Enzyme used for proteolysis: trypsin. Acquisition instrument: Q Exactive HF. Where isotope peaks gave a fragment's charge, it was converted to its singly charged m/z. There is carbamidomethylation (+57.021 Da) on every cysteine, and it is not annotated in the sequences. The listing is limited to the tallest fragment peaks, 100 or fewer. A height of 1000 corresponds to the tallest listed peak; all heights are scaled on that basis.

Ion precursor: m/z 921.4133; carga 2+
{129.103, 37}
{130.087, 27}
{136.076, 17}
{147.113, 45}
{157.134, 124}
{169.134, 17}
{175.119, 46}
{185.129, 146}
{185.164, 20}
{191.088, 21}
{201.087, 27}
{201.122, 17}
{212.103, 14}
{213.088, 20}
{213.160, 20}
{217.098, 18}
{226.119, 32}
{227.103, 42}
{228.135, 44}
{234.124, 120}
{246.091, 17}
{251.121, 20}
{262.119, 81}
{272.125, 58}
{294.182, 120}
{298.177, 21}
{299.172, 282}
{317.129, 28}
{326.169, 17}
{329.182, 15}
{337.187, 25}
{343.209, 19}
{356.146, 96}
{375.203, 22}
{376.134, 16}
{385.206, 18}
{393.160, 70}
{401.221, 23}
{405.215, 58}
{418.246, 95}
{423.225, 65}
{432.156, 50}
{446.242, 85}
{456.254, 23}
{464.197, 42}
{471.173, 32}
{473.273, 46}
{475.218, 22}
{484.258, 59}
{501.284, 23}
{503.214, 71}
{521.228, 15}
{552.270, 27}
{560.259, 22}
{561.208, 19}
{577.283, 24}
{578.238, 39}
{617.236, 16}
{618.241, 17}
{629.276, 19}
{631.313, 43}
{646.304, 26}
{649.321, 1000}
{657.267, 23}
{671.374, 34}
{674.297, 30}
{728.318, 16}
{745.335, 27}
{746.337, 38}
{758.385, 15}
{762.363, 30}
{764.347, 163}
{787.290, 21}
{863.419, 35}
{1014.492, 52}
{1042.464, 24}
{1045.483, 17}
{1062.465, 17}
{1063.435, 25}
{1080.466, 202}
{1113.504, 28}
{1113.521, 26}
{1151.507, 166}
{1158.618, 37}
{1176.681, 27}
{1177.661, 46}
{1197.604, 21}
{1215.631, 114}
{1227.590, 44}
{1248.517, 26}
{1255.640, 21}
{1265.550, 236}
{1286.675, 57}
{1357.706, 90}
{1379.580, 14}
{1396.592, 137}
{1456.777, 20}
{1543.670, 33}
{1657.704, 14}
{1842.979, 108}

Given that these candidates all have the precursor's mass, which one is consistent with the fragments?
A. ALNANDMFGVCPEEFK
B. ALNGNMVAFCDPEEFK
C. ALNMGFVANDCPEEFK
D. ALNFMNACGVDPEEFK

D - ALNFMNACGVDPEEFK. Count the b and y ions that match: 10 for A, 10 for B, 9 for C and 18 for D.

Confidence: very high
What each peak is: y5 at 649.321, b3 at 299.172, y11 at 1265.550, y9 at 1080.466, y10 at 1151.507, y6 at 764.347, b2 at 185.129, y12 at 1396.592, a2 at 157.134, y2 at 294.182, internal NF-CO at 234.124, internal PEE at 356.146, a4 at 418.246, b4 at 446.242, internal NF at 262.119, internal PEEF at 503.214, internal NFM at 393.160, y3 at 423.225, y3-H2O at 405.215, internal GVD at 272.125, internal CGVD at 432.156, y1 at 147.113, internal LN at 228.135, y5-H2O at 631.313, internal PE at 227.103, internal FMNA at 464.197, y6-H2O at 746.337, y1-H2O at 129.103, y7 at 863.419, y13 at 1543.670, internal DPEE at 471.173, b6-NH3 at 674.297, b7 at 762.363, internal MNA at 317.129, y1-NH3 at 130.087, b7-NH3 at 745.335, y4 at 552.270, y11-NH3 at 1248.517, y9-NH3 at 1063.435, b5 at 577.283, internal LNF at 375.203, b5-NH3 at 560.259, internal DP at 213.088, y9-H2O at 1062.465, internal MN at 246.091, y14 at 1657.704